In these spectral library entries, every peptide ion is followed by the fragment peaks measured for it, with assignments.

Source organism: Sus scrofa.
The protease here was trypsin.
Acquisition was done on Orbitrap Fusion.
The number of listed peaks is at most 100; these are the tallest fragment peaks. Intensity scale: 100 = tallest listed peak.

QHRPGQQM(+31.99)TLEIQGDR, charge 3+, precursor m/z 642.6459
175.1197 21 y1
215.1407 3 int(TL)
220.1201 5
221.1050 5
237.1362 4
248.1154 9 b2-H2O
249.0999 10 b2-NH3
261.0930 3
283.1434 3 int(PGQ)
329.6843 3
330.1760 5
343.6805 4 b6-H2O²⁺
344.1750 8 b6-NH3²⁺
347.1701 15 y3
352.6871 7 b6²⁺
393.7118 4
394.2076 4
404.2192 7 b3-H2O
405.2035 20 b3-NH3
407.7108 4 b7-H2O²⁺
408.2045 15 b7-NH3²⁺
422.1125 3
422.2308 7 b3
458.2049 6 y4-NH3
475.2310 30 y4
475.7230 3
481.2112 14
489.2258 7 b8-H2O²⁺
489.7205 17 b8-NH3²⁺
517.7386 6
518.2370 7
522.7302 5
525.7542 6
526.2486 6
530.7458 9
531.2404 24
532.2314 4
539.7525 6 b9-H2O²⁺
540.2476 15 b9-NH3²⁺
549.7223 8
559.2766 3 b5-NH3
569.2383 7
576.3060 3 b5
582.7944 4
587.7849 3
588.3157 39 y5
592.8073 7
596.2973 3 b10-H2O²⁺
596.7900 6 b10-NH3²⁺
600.2991 3
602.7945 4 y10-H2O²⁺
605.7977 3
611.2616 4
625.3040 3
630.6468 4
630.9788 17
633.8080 4
636.6513 71 p-H2O³⁺
636.9850 100 p-H2O³⁺ M+1
652.3092 4
659.3390 5
660.8168 12 b11-H2O²⁺
661.3130 14 b11-NH3²⁺
670.3202 3
677.3390 10
687.3396 14 b6-NH3
697.2954 6
699.3481 8 y6-H2O
700.3378 5 y6-NH3
704.3685 5 b6
717.3615 56 y6
744.3519 6 y13-NH3²⁺
752.8676 14 y13²⁺
798.3550 3
808.3271 3
815.3997 6 b7-NH3
822.4068 10 y14-NH3²⁺
826.3475 8
830.4469 27 y7
830.9171 30 y14²⁺
831.4262 36 y14²⁺ M+1
838.3481 8
867.4106 5 b15-H2O²⁺
899.4449 10 y15²⁺
913.4826 3 y8-H2O
917.4236 4
931.4959 25 y8
978.4309 3 b8-NH3
1001.3892 5
1047.5433 8
1061.4794 3
1062.4697 3
1079.4816 4 b9-NH3
1094.5259 19 y9
1098.4404 12
1205.5613 3 y10-NH3
1222.5786 5 y10
1223.6003 4
1321.6134 4 b11-NH3
1504.7385 3
Certainty: 90%

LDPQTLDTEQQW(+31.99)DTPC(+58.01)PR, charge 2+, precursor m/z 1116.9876
168.0671 25
173.4754 17
175.1209 19 y1
177.1043 6
186.0780 16
187.1097 8
198.1254 6 int(PQ-CO)
204.0890 60
226.1212 60 int(PQ)
230.1152 5 int(QT)
255.1470 5 y2-NH3
272.1748 24 y2
309.1606 20 int(PQT-H2O)
327.1707 32 int(PQT)
328.1700 5
341.1495 8 int(DPQ)
366.1446 20
404.2338 9
412.2621 5
422.2468 11
424.1877 7
433.1932 7 y3
440.2564 10 int(PQTL)
444.2154 6
481.9152 6
489.2515 5
517.3167 6
528.1961 5
530.2473 67 y4
537.2734 23 b5-H2O
538.2623 6 b5-NH3
555.2860 54 b5
571.3306 5
588.3516 6
611.7836 6
613.2963 5
631.2968 62 y5
638.3198 5
650.3608 15 b6-H2O
657.1962 5
668.3692 12 b6
670.3110 5
692.3451 5
729.7697 5
746.3264 14 y6
913.4336 8
918.5540 43
930.4529 5
931.4578 5
944.4639 5
947.3759 14 y7-NH3
964.3960 27 y7
976.9172 5
985.4326 23
993.9429 65 y16-H2O²⁺
996.9523 5
997.9553 9
998.4702 11
1002.9484 100 y16²⁺
1013.4714 6
1041.4814 9
1042.5184 6
1044.5271 6
1055.4822 7
1058.4991 8
1059.4889 6
1075.4376 6 y8-NH3
1092.4586 32 y8
1094.0134 6
1094.5022 15
1107.5177 7
1108.0439 6
1140.5396 8
1141.0144 6
1197.5468 6
1198.5461 8
1203.2391 7
1203.5305 19
1220.5182 41 y9
1221.5396 21
1224.5413 8
1283.0934 8
1302.6653 7
1303.6613 7
1310.6501 6
1340.6432 8
1349.5623 33 y10
1374.6002 11
1431.7123 14
1432.6899 12
1433.6532 6
1450.6090 46 y11
1547.6180 10 y12-H2O
1548.6288 12 y12-H2O M+1
1565.6379 86 y12
1617.8372 7
1618.8141 11
1678.7183 38 y13
1779.7839 45 y14
1782.0037 7
Certainty: 90%

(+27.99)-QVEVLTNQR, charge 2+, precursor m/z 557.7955
110.0720 4
120.0817 8
129.0677 2 a1
129.1033 6
130.0872 2
136.0768 8
144.1030 6
147.1140 3
149.1699 4
149.1784 3
155.0830 2
157.0622 9 b1
158.0934 2 y1-NH3
159.1141 3
168.0783 3
169.0991 2
173.1303 2
173.4983 2
174.0569 2
175.1204 18 y1
177.1039 2
183.1142 5
185.1657 3 int(VL-CO)
187.1094 4
187.1458 4 int(LT-CO)
201.1252 12 int(VE-CO)
211.1096 11 int(VE-H2O)
213.1623 2 int(VL)
215.1401 3 int(LT)
221.0947 2
228.1364 25 a2
229.1203 22 int(VE)
238.1204 8 b2-H2O
239.1050 3 b2-NH3
243.1121 2 int(NQ)
251.1528 3
256.1318 64 b2
261.0930 4
272.1634 9
281.1635 2
286.1535 5 y2-NH3
303.1807 8 y2
329.1859 6 int(LTN)
339.1692 2
357.1418 2
357.1823 2 a3
359.2080 5
361.7224 5
367.1655 8 b3-H2O
368.1515 4 b3-NH3
383.1723 3
385.1760 58 b3
400.2017 5 y3-NH3
417.2253 18 y3
442.7328 9
464.7487 7
472.2916 5
473.7874 2
474.3096 2
484.2443 13 b4
500.2628 2 y4-H2O
501.2469 6 y4-NH3
518.2743 65 y4
530.2101 2
540.2773 2
545.3461 5
548.7960 6 p-H2O²⁺
569.3375 5
585.3786 4
594.3026 2
613.3480 4 y5-H2O
614.3336 9 y5-NH3
627.2799 5
628.2911 2
631.3589 100 y5
668.4058 3
699.3804 2
708.4112 8
709.4122 9
710.3043 2
712.4133 3 y6-H2O
713.4014 3 y6-NH3
714.3959 3
722.4337 3
730.4285 71 y6
763.3789 3
764.3726 3
771.4066 4
774.3126 2
806.4658 2
807.4765 5
817.4490 3
831.4379 2
841.4606 13 y7-H2O
842.4538 5
859.4721 66 y7
880.4230 3
884.4581 3
928.4899 2
944.4151 2
Certainty: 90%

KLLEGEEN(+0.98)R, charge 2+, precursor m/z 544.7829
103.2375 3
105.9192 3
127.0879 10
129.1035 78
130.0876 6
140.0833 7
141.0677 6
141.1028 4
147.1142 13
154.2971 4
155.0835 6
157.0985 23
158.0947 5 y1-NH3
159.0779 7
167.0826 6
168.0785 33
173.4762 19
175.1212 8 y1
181.4630 4
181.4807 5
185.0940 11
186.0892 6
187.0741 7
197.1668 15
213.1251 5
215.1404 11
216.1006 7
218.1518 10
224.1775 5 b2-H2O
242.1887 8 b2
266.1169 7
283.1437 6
290.1484 11 y2
290.3305 4
325.1552 6
328.2281 6
331.1480 5
331.2379 12
335.1388 19
337.5864 5
353.1457 9
364.1672 7
392.1609 16
399.2631 7
451.7027 23
461.2766 7
477.2018 18
481.2835 7
481.3791 6
495.2354 6
514.2518 9
522.2790 7
526.2438 6
529.2669 11
535.2410 100
536.7809 7
559.2537 7
564.2375 15
605.2600 36 y5
661.2887 80
701.2896 7
718.3116 80
734.3058 34 y6
787.3281 7
801.3807 10
805.3446 47
816.4366 6
847.3917 89 y7
902.3963 60
959.4331 19
960.4722 43 y8
Certainty: 98%

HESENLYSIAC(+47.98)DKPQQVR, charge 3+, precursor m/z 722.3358
173.1279 2 int(SI-CO)
173.4984 2
175.1183 6 y1
201.1231 1 int(SI)
226.1182 5 int(PQ)
233.0916 1 b4-H2O²⁺
244.1290 4 int(DK)
267.1085 4 b2
274.1872 5 y2
314.1824 5 y5²⁺
346.1770 1
354.1778 1 int(PQQ)
355.6588 1 b6²⁺
359.1013 1
369.7180 1 y6-NH3²⁺
377.1129 2
378.2301 18 y6²⁺
395.1232 5 int(C(+47.98)DK)
402.2465 3 y3
427.2336 1 y7-NH3²⁺
435.7435 15 y7²⁺
437.1904 2 b7²⁺
448.1499 3
451.1487 1 int(IAC(+47.98)D)
453.2455 1 int(PQQV)
466.1611 8 int(AC(+47.98)DK)
471.7016 4 b8-H2O²⁺
480.7083 3 b8²⁺
483.1841 2 b4
511.2413 5 y8²⁺
528.2455 1 b9-H2O²⁺
530.3050 2 y4
538.1823 4
546.7599 2 y9²⁺
579.2401 1
597.2277 9 b5
610.3323 3 y5-NH3
627.3586 100 y5
666.2804 2
682.3166 3 a6
692.3016 2 b6-H2O
693.2897 2 b6-NH3
695.0126 2
695.3460 3
701.2476 2
710.3115 24 b6
755.4539 4 y6
845.3798 3 a7
855.3647 2 b7-H2O
856.3549 3 b7-NH3
870.4800 3 y7
873.3752 19 b7
939.5018 1
942.3964 14 b8-H2O
960.4067 13 b8
1021.4735 13 y8
1038.4622 1
1045.4933 2 a9
1055.4802 8 b9-H2O
1073.4904 9 b9
1092.5099 11 y9
1126.5179 2 b10-H2O
1127.5073 2 b10-NH3
1144.5277 12 b10
1187.5702 3
1205.5946 2 y10
1213.5486 2
1292.6259 5 y11
Certainty: 90%